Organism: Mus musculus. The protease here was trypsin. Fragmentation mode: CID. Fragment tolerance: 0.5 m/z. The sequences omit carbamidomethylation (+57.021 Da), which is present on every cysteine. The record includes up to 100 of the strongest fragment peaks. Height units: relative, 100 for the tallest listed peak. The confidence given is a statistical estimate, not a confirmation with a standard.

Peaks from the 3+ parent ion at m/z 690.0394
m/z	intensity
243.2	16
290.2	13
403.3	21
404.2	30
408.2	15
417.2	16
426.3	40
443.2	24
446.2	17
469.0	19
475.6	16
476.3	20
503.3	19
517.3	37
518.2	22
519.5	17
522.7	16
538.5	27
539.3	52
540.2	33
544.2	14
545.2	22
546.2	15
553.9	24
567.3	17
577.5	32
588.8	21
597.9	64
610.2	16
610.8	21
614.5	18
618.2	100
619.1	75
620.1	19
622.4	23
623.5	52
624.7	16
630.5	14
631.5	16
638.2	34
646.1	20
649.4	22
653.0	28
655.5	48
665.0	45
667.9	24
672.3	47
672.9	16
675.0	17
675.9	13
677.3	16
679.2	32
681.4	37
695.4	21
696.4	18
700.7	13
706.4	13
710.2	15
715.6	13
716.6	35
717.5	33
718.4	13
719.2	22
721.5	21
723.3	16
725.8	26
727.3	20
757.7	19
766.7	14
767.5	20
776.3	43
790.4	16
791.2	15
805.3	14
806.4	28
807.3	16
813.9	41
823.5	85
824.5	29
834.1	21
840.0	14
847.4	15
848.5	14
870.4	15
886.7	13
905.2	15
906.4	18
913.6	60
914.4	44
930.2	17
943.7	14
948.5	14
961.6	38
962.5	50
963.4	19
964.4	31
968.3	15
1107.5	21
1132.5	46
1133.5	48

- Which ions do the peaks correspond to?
  426.3 y4
539.3 y5 +L
638.2 y6 +V
695.4 y7 +G
823.5 y8 +Q
721.5 y14^2
813.9 y16^2 +LA
913.6 y18^2 +AE
243.2 b2 +LE
443.2 b4 +AE
964.4 b9
1132.5 b11 +PA
623.5 b12^2 +I
930.2 b18^2
408.2 y4-H2O
824.5 y8 M+1

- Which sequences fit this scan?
  LEAELAAHEPAIQGVLDTGK(+6)
Estimated probability: 99%